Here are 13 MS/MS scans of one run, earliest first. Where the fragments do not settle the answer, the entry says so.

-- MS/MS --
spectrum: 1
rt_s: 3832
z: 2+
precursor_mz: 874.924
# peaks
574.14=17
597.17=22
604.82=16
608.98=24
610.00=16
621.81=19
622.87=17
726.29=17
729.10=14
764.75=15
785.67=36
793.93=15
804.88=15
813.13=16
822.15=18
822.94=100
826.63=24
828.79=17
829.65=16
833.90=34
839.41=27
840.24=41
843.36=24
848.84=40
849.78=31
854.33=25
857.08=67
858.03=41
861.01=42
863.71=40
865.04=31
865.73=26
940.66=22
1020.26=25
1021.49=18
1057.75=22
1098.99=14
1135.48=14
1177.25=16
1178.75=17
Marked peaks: 1020.26 [y9] | 729.10 [b6] | 597.17 [b5-H2O] | 865.73 [precursor-H2O++]
Leading candidate: [+57.0215]-NQLTTNPENTVFDAK
Assignment confidence: less likely
Not ruled out: QLRESDNMSVLEEAK (less likely)
The evidence is split between these peptides.

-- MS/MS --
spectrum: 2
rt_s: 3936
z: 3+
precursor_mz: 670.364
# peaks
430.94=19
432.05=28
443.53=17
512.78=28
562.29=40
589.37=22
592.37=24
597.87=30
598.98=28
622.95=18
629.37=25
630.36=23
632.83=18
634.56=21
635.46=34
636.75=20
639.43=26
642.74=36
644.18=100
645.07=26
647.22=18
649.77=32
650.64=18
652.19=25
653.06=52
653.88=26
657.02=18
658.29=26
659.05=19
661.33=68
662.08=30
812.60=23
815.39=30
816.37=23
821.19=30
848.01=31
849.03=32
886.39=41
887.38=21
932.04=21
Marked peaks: 815.39 [y7] | 886.39 [y8 +A] | 812.60 [y15++] | 848.01 [y16++ +A] | 512.78 [b9++] | 562.29 [b10++ +V] | 597.87 [b11++ or y11-H2O++] | 932.04 [b17++ or y17-H2O++] | 887.38 [y8 iso1]
Leading candidate: [+57.0215]-AWAGKPENLVAGQQELLK
Assignment confidence: about even

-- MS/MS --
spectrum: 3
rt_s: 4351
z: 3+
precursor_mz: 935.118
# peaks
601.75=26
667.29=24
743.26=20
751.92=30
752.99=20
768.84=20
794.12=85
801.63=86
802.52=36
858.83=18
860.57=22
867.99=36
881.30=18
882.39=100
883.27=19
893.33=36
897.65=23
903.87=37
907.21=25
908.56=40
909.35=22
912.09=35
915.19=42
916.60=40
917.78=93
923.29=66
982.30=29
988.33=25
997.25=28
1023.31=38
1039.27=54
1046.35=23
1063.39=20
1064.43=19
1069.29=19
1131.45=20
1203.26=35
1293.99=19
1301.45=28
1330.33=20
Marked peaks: 794.12 [y8] | 982.30 [y10 +ST] | 1039.27 [y11 +G] | 601.75 [y12++ +Y] | 1301.45 [y13 +V] | 867.99 [y24+++] | 1330.33 [y25++ +G] | 907.21 [b8] | 1063.39 [b9 +R] | 751.92 [b13++] | 801.63 [b14++ +V] | 1069.29 [b20++] | 1293.99 [b24++] | 1046.35 [b9-NH3]
Leading candidate: [+57.0215]-SGPYGQIFRPDNIVYGSTGAGNNYAK
Assignment confidence: less likely

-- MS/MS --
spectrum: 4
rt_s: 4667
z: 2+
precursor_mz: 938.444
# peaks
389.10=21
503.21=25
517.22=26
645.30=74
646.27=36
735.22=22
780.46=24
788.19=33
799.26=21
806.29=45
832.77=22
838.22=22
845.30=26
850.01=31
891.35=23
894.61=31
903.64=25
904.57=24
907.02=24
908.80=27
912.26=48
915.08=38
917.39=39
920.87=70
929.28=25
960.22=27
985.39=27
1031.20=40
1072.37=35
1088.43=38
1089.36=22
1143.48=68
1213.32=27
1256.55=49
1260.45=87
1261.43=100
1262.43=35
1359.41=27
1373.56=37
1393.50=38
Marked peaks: 389.10 [y3 +LTR] | 517.22 [y4 +Q] | 645.30 [y5 +Q] | 845.30 [y7 +SI] | 1088.43 [y9 +QD] | 1260.45 [y11 +GD] | 1373.56 [y12 +L] | 780.46 [y13++ +W] | 838.22 [y14++ +D] | 503.21 [b4] | 788.19 [b7 +LGD] | 1031.20 [b9 +QD] | 1359.41 [b12 +SIQ] | 1213.32 [b11-H2O] | 929.28 [precursor-H2O++] | 646.27 [y5 iso1] | 1089.36 [y9 iso1]
Leading candidate: [+57.0215]-GSDWLGDQDSIQQLTR
Assignment confidence: more likely than not

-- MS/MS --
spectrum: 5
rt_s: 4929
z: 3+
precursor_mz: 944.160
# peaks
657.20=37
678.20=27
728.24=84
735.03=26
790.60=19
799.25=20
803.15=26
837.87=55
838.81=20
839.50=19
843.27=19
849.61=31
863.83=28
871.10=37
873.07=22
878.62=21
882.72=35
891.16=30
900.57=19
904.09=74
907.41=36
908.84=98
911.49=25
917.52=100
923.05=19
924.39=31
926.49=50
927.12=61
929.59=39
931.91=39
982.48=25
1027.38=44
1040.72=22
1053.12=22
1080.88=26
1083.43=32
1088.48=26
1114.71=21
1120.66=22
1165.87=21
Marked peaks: 657.20 [y7] | 728.24 [y8 +A] | 799.25 [y9 +A] | 1083.43 [y13] | 1165.87 [y29++] | 1027.38 [b10] | 790.60 [b18++]
Leading candidate: [+57.0215]-DLITNIGSGVGAAPAAGGAPAAAAAAPAAEAAK
Assignment confidence: about even

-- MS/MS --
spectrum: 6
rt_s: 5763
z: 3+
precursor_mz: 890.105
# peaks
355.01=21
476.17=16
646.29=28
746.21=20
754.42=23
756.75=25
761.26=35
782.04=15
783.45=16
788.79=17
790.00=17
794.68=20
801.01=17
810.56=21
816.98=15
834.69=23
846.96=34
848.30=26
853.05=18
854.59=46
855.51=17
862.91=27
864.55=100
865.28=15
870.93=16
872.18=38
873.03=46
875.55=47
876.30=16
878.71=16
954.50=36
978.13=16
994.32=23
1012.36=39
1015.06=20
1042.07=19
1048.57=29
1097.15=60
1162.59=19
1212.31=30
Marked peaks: 476.17 [y4] | 646.29 [y6 +GI] | 761.26 [y7 +D] | 848.30 [y8 +S] | 1048.57 [y10 +AE] | 873.03 [y16++] | 754.42 [b13++] | 954.50 [b17++] | 1012.36 [b18++ +D] | 1097.15 [b20++ +GI] | 1162.59 [b21++ +M] | 1212.31 [b22++ +V]
Leading candidate: IEN[+0.9840]HQGMINLDQIIAESDGIMVAR
Assignment confidence: about even
Not ruled out: IENHQ[+0.9840]GMINLDQIIAESDGIMVAR (less likely); IENHQGMIN[+0.9840]LDQIIAESDGIMVAR (less likely); IENHQGMINLDQ[+0.9840]IIAESDGIMVAR (less likely)
The peaks do not settle the modification site.

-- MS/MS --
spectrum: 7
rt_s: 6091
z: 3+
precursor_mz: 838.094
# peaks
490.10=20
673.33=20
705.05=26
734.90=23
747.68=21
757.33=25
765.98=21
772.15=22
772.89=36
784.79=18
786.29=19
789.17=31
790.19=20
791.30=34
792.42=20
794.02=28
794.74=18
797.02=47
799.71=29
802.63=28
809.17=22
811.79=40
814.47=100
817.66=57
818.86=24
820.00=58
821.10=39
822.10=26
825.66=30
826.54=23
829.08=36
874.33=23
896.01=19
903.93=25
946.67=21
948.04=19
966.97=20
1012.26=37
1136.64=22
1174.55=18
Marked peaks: none made
Leading candidate: unassigned

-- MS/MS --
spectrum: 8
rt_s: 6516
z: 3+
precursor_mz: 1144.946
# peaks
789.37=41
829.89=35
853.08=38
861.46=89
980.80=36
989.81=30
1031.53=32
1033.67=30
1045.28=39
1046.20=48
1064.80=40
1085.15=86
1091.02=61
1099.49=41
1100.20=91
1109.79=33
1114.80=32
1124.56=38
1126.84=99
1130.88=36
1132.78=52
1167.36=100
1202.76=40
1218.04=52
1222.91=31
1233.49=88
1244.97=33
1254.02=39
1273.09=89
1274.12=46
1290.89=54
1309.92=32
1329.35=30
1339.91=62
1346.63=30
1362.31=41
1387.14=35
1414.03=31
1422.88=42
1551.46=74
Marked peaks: 861.46 [y9] | 1167.36 [y22++] | 1218.04 [y23++ +T] | 1099.49 [b11] | 980.80 [b19++] | 1551.46 [b30++] | 1045.28 [y20++ or b20++]
Leading candidate: NIIIATGSEVTPFPGVTFDEQQIITSTGALALK at M+1
Assignment confidence: about even

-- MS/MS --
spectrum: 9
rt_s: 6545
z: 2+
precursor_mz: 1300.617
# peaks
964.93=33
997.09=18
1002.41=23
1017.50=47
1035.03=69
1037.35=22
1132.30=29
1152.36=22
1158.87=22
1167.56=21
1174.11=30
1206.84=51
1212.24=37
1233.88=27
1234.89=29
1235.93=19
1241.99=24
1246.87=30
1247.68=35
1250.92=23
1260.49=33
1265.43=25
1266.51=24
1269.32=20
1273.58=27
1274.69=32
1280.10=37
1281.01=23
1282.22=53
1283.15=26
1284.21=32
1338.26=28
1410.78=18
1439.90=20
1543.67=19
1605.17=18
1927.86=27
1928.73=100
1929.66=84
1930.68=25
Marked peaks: none made
Leading candidate: unknown

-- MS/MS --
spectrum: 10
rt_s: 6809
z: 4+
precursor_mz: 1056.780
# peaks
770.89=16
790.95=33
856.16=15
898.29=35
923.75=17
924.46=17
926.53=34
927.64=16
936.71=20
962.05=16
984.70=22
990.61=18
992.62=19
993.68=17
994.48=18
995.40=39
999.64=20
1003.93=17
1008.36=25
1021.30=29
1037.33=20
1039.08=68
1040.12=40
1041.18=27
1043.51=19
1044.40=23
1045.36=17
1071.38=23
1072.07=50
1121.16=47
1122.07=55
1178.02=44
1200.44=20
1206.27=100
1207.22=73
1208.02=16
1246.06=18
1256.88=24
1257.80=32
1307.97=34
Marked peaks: 1121.16 [y18++] | 1178.02 [y19++ +L] | 1206.27 [y20++ +G] | 1256.88 [y21++ +T] | 1257.80 [y32+++] | 992.62 [b18++]
Leading candidate: LVIQTC[+57.0215]QN[+0.9840]QDPLEATTGLVPLFGIDVWEHAYYLQYK
Assignment confidence: less likely
Not ruled out: LVIQTC[+57.0215]QNQDPLEATTGLVPLFGIDVWEHAYYLQ[+0.9840]YK (less likely); LVIQTC[+57.0215]QNQDPLEATTGLVPLFGIDVWEHAYYLQYK at M+1 (less likely); LVIQTC[+57.0215]QNQ[+0.9840]DPLEATTGLVPLFGIDVWEHAYYLQYK (less likely)
Deamidation and a 13C precursor both add about 1 Da.

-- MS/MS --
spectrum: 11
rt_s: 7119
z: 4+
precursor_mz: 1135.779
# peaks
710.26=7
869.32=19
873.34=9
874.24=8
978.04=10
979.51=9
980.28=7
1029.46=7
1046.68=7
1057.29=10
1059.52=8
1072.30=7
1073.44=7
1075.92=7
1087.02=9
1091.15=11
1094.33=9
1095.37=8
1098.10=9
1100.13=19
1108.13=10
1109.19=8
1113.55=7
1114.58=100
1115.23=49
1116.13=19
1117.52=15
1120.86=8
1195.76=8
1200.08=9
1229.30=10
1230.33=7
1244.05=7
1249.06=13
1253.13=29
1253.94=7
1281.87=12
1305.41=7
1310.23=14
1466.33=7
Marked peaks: 710.26 [y5] | 873.34 [y6 +Y] | 1057.29 [y8 +AL] | 1249.06 [y20++] | 1305.41 [y21++ +I] | 1244.05 [b23++]
Leading candidate: VSDTVVEPYNATLALNQLIENSDESFC[+57.0215]IDNEALYDIC[+57.0215]FR at M+2
Assignment confidence: about even
Not ruled out: VSDTVVEPYNATLALN[+0.9840]QLIENSDESFC[+57.0215]IDNEALYDIC[+57.0215]FR at M+1 (less likely); VSDTVVEPYN[+0.9840]ATLALNQLIENSDESFC[+57.0215]IDNEALYDIC[+57.0215]FR at M+1 (less likely)
Deamidation and a 13C precursor both add about 1 Da.

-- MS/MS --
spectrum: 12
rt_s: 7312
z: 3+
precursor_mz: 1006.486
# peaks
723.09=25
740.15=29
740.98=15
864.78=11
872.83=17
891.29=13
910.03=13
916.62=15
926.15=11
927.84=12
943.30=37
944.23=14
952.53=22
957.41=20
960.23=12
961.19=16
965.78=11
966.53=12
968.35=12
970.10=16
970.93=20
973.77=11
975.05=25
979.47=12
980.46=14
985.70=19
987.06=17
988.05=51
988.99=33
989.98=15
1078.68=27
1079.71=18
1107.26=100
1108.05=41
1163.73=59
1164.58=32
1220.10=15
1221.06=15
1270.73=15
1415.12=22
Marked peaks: 740.15 [y12++] | 927.84 [y15++ +FDN] | 985.70 [y16++ +D] | 1078.68 [y18++ +GE] | 1107.26 [y19++ +G] | 1163.73 [y20++ +L] | 1220.10 [y21++ +L] | 1270.73 [y22++ +T] | 943.30 [y25+++ +N[+0.9840]GD]
Leading candidate: STN[+0.9840]GDTLLGGEDFDNVIVNFLVDEFKR at M+2
Assignment confidence: highly likely

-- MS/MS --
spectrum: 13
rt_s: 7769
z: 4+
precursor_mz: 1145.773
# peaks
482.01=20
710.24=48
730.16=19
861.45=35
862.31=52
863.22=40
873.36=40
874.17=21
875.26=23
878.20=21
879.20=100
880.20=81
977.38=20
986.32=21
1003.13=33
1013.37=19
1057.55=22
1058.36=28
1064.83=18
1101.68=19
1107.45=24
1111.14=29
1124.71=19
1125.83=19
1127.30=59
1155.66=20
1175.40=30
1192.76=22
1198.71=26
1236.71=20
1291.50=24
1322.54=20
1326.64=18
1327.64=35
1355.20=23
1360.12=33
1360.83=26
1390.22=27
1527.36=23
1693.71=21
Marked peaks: 482.01 [y3 +C[+57.0215]FR] | 710.24 [y5 +DI] | 873.36 [y6 +Y] | 986.32 [y7 +L] | 1057.55 [y8 +A] | 1064.83 [y26+++] | 1327.64 [y33+++] | 1360.12 [y34+++ +V] | 730.16 [b7] | 1175.40 [b11] | 977.38 [b18++] | 874.17 [y6 iso1]
Leading candidate: VSDTVVEPYNATLSVHQLVEN[+0.9840]TDESYC[+57.0215]IDNEALYDIC[+57.0215]FR
Assignment confidence: less likely
Not ruled out: VSDTVVEPYNATLSVHQLVENTDESYC[+57.0215]IDN[+0.9840]EALYDIC[+57.0215]FR (less likely); VSDTVVEPYNATLSVHQLVENTDESYC[+57.0215]IDNEALYDIC[+57.0215]FR at M+1 (less likely); VSDTVVEPYN[+0.9840]ATLSVHQLVENTDESYC[+57.0215]IDNEALYDIC[+57.0215]FR (less likely)

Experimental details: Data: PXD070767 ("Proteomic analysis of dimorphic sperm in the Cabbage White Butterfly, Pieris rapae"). The biological material was derived from Pieris rapae rapae. Recorded for this sample: health: wild-caught adult male. Enzymatic digestion was performed using trypsin. Acquisition details: instrument Orbitrap Fusion Lumos, fragmentation CID. Fragments were measured at unit resolution, so match them within 0.5 m/z.